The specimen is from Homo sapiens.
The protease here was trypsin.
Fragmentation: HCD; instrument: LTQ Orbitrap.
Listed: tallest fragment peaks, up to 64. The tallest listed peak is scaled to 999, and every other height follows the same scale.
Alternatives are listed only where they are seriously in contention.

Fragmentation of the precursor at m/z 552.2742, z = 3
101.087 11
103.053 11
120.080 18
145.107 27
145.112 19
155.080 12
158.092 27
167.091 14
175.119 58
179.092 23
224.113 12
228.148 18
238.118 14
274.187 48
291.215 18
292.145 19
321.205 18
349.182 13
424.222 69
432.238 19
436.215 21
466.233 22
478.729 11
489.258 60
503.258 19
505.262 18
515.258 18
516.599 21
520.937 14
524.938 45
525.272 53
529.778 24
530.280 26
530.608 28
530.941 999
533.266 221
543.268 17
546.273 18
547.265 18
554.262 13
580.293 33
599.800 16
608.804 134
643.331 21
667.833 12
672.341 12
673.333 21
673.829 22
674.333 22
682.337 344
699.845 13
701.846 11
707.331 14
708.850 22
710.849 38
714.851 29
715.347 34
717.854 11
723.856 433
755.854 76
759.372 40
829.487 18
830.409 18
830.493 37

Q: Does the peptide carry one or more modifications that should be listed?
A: Yes - an iTRAQ 4-plex tag on the N-terminus and oxidation on M1.

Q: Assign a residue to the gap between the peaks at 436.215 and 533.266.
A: Taking the difference yields 97.051, in agreement with proline (P), residue mass 97.053.

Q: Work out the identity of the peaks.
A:
175.119 y1 +R
349.182 y3 +SS
436.215 y4 +S
533.266 y5 +P
424.222 y8++ +ASR
503.258 y10++ +GT
580.293 y12++ +GP
608.804 y13++ +G
682.337 y14++ +F
292.145 b1 +[iTRAQ4plex]-M[Oxidation]
707.331 b6
158.092 y1-NH3
515.258 y5-H2O
672.341 y6-NH3
759.372 y7-NH3
830.409 y8-NH3
466.233 y9-NH3++
543.268 y11-NH3++
599.800 y13-H2O++
673.333 y14-H2O++
673.829 y14-NH3++
432.238 b3-CH4SO
489.258 b4-CH4SO
643.331 b6-CH4SO
530.941 parent-CH4SO+++
546.273 parent-H2O+++
120.080 imm(F)
674.333 y14-NH3++ M+1

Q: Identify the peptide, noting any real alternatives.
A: [iTRAQ4plex]-M[Oxidation]FGGPGTASRPSSSR
Conf.: confident, 99%
Not ruled out: none close